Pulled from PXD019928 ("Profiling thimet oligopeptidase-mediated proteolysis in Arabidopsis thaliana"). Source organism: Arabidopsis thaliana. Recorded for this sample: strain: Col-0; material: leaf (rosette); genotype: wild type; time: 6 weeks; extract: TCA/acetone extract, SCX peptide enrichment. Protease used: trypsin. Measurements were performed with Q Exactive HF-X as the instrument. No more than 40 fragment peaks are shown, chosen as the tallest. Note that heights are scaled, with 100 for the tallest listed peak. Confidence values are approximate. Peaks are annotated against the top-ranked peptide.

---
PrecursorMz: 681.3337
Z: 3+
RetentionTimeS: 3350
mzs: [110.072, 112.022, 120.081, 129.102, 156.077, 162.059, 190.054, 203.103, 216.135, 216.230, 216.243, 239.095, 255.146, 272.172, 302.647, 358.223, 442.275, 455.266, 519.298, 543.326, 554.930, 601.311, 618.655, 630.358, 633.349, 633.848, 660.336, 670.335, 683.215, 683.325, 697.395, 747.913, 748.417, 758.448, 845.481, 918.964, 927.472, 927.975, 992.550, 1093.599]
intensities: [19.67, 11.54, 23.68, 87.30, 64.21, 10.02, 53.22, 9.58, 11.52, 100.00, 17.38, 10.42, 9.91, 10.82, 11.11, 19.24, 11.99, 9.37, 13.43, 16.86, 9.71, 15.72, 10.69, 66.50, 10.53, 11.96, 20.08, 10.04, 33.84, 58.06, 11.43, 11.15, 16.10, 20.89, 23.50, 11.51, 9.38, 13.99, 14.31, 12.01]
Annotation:
y(2) 272.172
y(4) 442.275
y(5) 543.326
y(6) 630.358
y(7) 758.448
y(8) 845.481
y(9) 992.550
y(10) 1093.599
y(12)++ 633.349
y(13)++ 697.395
y(14)++ 747.913
b(1) 190.054
y(2)-NH3 255.146
a(1) 162.059
immonium F 120.081
y(12)++ isotope 633.848
y(14)++ isotope 748.417
Putative peptide: [+42.0106]-M[+15.9949]DNETKATTFSKSTGLPR
ID confidence: 0.99
Mods: acetylation on the N-terminus and oxidation on M1; Elemental formula: C85H140N24O32S; Theoretical neutral mass: 2040.9786 Da; Error: +0.3 ppm; Intensity explained: 37%; Bonds covered: 12 of 17; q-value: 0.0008; Observed mass: 2040.979 Da; Residues the ladder does not order: D2-E4, A7-T8, G15-L16, P17-R18